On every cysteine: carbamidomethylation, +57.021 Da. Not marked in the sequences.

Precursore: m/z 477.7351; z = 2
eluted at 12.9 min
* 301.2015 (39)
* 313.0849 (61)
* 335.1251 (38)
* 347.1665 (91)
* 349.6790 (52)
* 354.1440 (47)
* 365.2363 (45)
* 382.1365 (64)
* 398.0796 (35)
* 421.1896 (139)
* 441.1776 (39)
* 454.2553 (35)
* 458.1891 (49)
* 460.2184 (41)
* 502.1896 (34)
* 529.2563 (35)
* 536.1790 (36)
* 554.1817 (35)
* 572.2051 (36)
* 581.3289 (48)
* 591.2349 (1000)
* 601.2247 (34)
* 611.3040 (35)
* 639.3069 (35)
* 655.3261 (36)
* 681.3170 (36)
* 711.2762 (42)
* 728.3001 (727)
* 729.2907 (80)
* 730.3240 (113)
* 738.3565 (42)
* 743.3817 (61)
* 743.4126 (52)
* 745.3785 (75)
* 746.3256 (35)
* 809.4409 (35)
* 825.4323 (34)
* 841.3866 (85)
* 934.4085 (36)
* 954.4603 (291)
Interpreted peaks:
591.2349 y(5)
728.3001 y(6)
954.4603 prec
421.1896 y(7)^2+
347.1665 y(3)
841.3866 y(7)
382.1365 internal HDE
711.2762 y(6)-NH3
Rank 1: LLHDEGDR - 99%
Formula: C39H63N13O15; Calculated mass: 953.4567 Da; Explained intensity: 63%; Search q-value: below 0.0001; Neutral mass: 953.456 Da

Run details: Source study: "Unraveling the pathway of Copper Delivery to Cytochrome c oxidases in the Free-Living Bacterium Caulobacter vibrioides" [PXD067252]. The sample was taken from Caulobacter vibrioides NA1000. Recorded for this sample: strain: NA1000; material: whole cells. The protein sample was treated with trypsin for digestion. Source instrument: timsTOF Pro.